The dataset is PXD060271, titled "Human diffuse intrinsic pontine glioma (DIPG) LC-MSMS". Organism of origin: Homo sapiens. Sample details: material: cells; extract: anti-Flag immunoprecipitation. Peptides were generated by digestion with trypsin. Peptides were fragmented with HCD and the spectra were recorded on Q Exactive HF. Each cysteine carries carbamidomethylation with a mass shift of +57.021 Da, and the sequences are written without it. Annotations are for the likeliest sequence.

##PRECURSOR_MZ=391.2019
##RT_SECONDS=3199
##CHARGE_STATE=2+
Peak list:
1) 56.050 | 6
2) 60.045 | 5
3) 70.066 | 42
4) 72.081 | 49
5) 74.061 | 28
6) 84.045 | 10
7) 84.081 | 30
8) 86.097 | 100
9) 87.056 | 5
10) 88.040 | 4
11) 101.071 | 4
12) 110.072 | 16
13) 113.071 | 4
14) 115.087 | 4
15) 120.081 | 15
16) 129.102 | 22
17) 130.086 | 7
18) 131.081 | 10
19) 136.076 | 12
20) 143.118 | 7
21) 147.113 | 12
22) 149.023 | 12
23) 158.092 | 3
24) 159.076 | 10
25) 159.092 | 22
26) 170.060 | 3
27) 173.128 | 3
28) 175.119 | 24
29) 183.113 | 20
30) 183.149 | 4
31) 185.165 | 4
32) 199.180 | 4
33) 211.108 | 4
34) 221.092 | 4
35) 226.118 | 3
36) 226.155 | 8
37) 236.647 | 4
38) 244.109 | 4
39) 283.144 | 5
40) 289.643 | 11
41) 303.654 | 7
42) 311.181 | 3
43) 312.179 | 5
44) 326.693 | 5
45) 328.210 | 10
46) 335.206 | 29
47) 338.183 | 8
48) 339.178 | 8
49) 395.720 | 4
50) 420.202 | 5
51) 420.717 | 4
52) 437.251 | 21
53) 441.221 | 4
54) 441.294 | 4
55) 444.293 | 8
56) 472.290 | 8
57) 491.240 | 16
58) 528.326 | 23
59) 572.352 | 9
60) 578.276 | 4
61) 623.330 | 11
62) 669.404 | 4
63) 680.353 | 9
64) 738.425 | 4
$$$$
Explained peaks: 74.061 a1 | 84.081 Imm-K-17 | 86.097 Imm-L/I | 129.102 y1-18 | 130.086 y1-17 | 131.081 a2 | 147.113 y1 | 159.076 b2 | 303.654 y5-17^2 | 623.330 y5 | 680.353 y6
Likeliest peptide: TGTMMLK
Match probability: 75%